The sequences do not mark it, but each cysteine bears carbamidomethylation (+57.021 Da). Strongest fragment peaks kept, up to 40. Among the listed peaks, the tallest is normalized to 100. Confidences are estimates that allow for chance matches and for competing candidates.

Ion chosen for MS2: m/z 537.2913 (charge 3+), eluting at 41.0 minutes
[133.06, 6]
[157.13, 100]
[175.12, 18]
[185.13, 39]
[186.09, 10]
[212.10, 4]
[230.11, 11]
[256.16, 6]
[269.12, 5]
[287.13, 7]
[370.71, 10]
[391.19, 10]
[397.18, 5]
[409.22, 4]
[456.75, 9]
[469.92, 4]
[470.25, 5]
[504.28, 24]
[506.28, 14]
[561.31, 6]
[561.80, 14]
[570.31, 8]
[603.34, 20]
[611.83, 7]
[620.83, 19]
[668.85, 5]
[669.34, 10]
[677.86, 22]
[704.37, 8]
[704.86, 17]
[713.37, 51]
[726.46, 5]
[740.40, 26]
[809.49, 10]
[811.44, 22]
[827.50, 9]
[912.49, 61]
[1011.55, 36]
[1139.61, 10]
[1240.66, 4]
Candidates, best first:
* ALANTQVTAHVITDR (prob. 99%)
Mods: none
Molecular formula: C68H116N22O23
Monoisotopic mass: 1608.8584 Da
Mass error: -3.9 ppm
Intensity explained: 94%
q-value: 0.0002
Source protein: Methanogen extracellular protein (TIGR04279 family) (MMP0369, Q6M0A2)
Location: 413-427
Measured neutral mass: 1608.852 Da
Residues whose order the peaks leave open: A1-L2, T13-D14
Peak labels:
a2: 157.13
y8: 912.49
y13^2+: 713.37
b2: 185.13
y9: 1011.55
y6: 740.40
y4: 504.28
y7: 811.44
y12^2+: 677.86
y5: 603.34
y11^2+: 620.83
y1: 175.12
y13-NH3^2+: 704.86
y10-NH3^2+: 561.80
y9^2+: 506.28
int TQ: 230.11
y12-NH3^2+: 669.34
y3: 391.19
y6^2+: 370.71
y10: 1139.61
int AN: 186.09
y8^2+: 456.75
y10^2+: 570.31
y13-H2O^2+: 704.37
int ANT: 287.13
y11-H2O^2+: 611.83
y10-H2O^2+: 561.31
b3: 256.16
y12-H2O^2+: 668.85
int ANT-H2O: 269.12
int VTAH: 409.22
int TQ-H2O: 212.10
y11: 1240.66

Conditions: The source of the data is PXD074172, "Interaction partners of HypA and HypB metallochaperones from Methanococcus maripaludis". The sample analysed here came from Methanococcus maripaludis. Strep-tagged bait proteins purified on Strep-Tactin resin; bait-containing fractions combined and processed (some as gel bands); LC-MS/MS on Orbitrap Fusion Lumos. Sample conditions: material: Strep-Tactin affinity-purified protein complexes. Proteins were subjected to digestion with trypsin. The instrument used was Orbitrap Fusion Lumos.